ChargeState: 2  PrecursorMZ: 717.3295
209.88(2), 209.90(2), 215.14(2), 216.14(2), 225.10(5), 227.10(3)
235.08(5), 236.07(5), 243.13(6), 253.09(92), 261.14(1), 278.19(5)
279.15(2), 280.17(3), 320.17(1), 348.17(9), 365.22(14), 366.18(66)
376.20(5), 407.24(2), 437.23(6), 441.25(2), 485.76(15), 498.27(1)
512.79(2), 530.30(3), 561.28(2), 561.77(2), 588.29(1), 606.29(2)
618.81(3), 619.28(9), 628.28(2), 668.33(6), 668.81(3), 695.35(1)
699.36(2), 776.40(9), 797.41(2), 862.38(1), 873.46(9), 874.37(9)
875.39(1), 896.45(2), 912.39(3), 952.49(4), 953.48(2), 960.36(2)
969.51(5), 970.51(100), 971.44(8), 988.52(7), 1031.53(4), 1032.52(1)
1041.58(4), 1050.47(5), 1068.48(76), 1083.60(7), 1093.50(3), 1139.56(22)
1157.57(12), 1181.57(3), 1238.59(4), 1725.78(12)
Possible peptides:
* DHLPPPSSAS[Phospho]PSR[Label:13C(6)] (likely, 65%)
* DHLPPPSS[Phospho]ASPSR[Label:13C(6)] (long shot, 20%)
* DHLPPPS[Phospho]SASPSR[Label:13C(6)] (long shot, 5%)
From protein: UV-stimulated scaffold protein A (UVSSA, Q2YD98) | Organism: Homo sapiens
Peak labels for the leading candidate:
209.88(2) none, 209.90(2) none, 215.14(2) none, 216.14(2) none, 225.10(5) a2+, 227.10(3) none
235.08(5) b2-H2O+, 236.07(5) none, 243.13(6) none, 253.09(92) b2+, 261.14(1) none, 278.19(5) none
279.15(2) none, 280.17(3) none, 320.17(1) none, 348.17(9) b3-H2O+, 365.22(14) y3+, 366.18(66) b3+
376.20(5) none, 407.24(2) none, 437.23(6) y9-H3PO4++, 441.25(2) none, 485.76(15) y10-H3PO4++, 498.27(1) none
512.79(2) none, 530.30(3) none, 561.28(2) none, 561.77(2) none, 588.29(1) none, 606.29(2) none
618.81(3) none, 619.28(9) none, 628.28(2) none, 668.33(6) none, 668.81(3) none, 695.35(1) none
699.36(2) none, 776.40(9) y8-H3PO4+, 797.41(2) none, 862.38(1) none, 873.46(9) y9-H3PO4+, 874.37(9) y8+
875.39(1) y8+ 13C, 896.45(2) none, 912.39(3) none, 952.49(4) none, 953.48(2) none, 960.36(2) none
969.51(5) none, 970.51(100) y10-H3PO4+, 971.44(8) y9+, 988.52(7) none, 1031.53(4) none, 1032.52(1) none
1041.58(4) none, 1050.47(5) y10-H2O+, 1068.48(76) y10+, 1083.60(7) y11-H3PO4+, 1093.50(3) none, 1139.56(22) none
1157.57(12) none, 1181.57(3) y11+, 1238.59(4) none, 1725.78(12) none

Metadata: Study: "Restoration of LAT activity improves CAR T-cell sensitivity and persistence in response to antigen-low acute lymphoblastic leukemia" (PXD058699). Taxon: Homo sapiens. Peptides were generated by digestion with trypsin. Instrument of acquisition: Q Exactive HF-X. Where isotope peaks gave a fragment's charge, it was converted to its singly charged m/z.